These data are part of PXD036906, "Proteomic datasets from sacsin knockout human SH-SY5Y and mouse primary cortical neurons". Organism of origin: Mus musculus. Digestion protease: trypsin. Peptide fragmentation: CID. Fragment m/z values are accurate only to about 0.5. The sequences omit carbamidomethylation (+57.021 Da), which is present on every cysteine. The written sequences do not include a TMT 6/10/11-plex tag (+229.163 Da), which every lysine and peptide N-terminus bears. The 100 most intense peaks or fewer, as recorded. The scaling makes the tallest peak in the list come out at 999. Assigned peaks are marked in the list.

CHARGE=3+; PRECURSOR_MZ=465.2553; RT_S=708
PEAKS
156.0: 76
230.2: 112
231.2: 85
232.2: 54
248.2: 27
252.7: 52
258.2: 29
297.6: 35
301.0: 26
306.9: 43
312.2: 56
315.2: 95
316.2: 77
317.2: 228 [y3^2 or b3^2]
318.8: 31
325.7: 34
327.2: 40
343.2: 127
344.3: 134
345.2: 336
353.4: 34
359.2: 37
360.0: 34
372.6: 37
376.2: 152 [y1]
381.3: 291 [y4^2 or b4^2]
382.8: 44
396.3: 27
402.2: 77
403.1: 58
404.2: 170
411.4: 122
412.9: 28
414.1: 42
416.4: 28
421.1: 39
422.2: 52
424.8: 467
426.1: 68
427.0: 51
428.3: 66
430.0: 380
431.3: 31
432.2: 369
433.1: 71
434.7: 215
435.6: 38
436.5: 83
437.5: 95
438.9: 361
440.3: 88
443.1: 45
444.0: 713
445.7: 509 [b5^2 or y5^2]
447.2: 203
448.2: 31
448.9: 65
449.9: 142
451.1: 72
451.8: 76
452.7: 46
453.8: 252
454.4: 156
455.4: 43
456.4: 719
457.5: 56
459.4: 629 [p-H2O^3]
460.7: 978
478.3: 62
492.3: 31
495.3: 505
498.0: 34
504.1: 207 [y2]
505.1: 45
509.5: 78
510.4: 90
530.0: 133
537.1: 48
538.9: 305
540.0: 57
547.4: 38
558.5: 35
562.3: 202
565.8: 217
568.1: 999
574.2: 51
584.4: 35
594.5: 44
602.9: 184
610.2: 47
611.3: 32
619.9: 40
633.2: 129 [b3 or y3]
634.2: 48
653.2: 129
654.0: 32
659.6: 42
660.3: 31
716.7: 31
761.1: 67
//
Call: M[Oxidation]QQQEQK (confidence 90%)
Matched intensity: 15% | Bonds covered: 2 of 6 | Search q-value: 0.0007 | Source protein: Centrosomal protein of 170 kDa (Cep170, Q6A065)